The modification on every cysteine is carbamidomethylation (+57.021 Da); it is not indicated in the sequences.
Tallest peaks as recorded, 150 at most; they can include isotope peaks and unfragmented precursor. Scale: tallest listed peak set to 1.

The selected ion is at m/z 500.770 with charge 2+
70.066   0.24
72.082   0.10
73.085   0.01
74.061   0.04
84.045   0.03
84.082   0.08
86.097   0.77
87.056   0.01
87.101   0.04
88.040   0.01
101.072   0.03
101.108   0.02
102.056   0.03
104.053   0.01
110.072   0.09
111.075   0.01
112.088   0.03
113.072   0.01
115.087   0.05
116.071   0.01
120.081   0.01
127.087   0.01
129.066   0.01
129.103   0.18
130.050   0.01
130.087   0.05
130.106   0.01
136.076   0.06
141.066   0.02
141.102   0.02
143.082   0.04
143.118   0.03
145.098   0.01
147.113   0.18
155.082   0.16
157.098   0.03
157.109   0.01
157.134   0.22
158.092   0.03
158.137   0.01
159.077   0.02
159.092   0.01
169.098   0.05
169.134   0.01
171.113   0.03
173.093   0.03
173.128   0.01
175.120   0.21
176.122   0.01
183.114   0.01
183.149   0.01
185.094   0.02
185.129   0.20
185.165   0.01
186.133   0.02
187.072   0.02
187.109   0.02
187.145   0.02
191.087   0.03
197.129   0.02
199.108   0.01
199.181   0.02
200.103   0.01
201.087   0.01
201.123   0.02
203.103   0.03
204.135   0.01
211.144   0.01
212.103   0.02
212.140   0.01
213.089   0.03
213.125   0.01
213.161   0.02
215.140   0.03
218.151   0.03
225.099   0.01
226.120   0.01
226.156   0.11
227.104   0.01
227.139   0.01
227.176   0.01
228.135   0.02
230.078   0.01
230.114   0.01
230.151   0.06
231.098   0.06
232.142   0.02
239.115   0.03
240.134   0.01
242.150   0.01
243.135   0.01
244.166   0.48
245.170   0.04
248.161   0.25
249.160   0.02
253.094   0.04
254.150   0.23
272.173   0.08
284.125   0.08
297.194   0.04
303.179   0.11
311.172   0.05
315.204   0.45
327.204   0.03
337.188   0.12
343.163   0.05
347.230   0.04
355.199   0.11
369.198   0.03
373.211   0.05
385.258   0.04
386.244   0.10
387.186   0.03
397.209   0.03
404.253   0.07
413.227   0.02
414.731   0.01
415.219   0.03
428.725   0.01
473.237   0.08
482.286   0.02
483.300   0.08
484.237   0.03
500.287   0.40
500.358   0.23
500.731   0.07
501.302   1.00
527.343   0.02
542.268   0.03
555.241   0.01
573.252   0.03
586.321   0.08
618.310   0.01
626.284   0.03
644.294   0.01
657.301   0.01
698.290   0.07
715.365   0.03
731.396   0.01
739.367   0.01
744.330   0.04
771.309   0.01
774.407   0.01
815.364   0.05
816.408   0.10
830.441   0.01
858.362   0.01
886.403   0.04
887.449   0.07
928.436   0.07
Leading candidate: IATELGGDPK [99%]
Formula: C43H73N11O16
Calculated mass: 999.5237 Da
Matched intensity: 35%
Backbone bonds with an ion: 7 of 9
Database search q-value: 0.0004
Source protein: DNA ligase (ligA, A0ABY3YZN0)
Organism: Streptomyces rimosus
Stretches of unproven order: G6-D8
Ion assignments: 86.097 imm L/I, 244.166 y2, 70.066 imm P, 157.134 a2, 185.129 b2, 147.113 y1, 129.103 y1-18, 226.156 y2-18, 816.408 y8, 586.321 y6, 473.237 y5, 84.082 imm K-17, 887.449 y9, 130.087 y1-17, 343.163 internal LGGD, 74.061 imm T, 245.170 y2 iso1, 87.101 imm L/I iso1, 415.219 b4, 102.056 imm E, 715.365 y7, 84.045 imm E-18, 397.209 b4-18, 101.108 imm K, 186.133 b2 iso1, 228.135 internal LGG, 230.078 internal GGD, 739.367 b8-18, 158.137 a2 iso1, 227.139 y2-17, 88.040 imm D, 130.106 y1-18 iso1

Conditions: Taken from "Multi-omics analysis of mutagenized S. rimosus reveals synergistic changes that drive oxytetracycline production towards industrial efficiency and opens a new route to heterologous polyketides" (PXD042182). The sample material stems from Streptomyces rimosus subsp. rimosus. Multi-omics comparison of wild-type Streptomyces rimosus with a classical-mutagenesis oxytetracycline hyperproducer, and a derivative in which the oxytetracycline cluster was deleted, grown in mannitol minimal medium. Label-free proteomes were taken during the oxytetracycline production phase (24 h) in biological triplicates. The runs here are MaxQuant peak-list partitions that each contain spectra from all samples. Recorded for this sample: material: cells. Cleavage enzyme: trypsin. Note that the instrument was Q Exactive HF. Where isotope peaks gave a fragment's charge, it was converted to its singly charged m/z.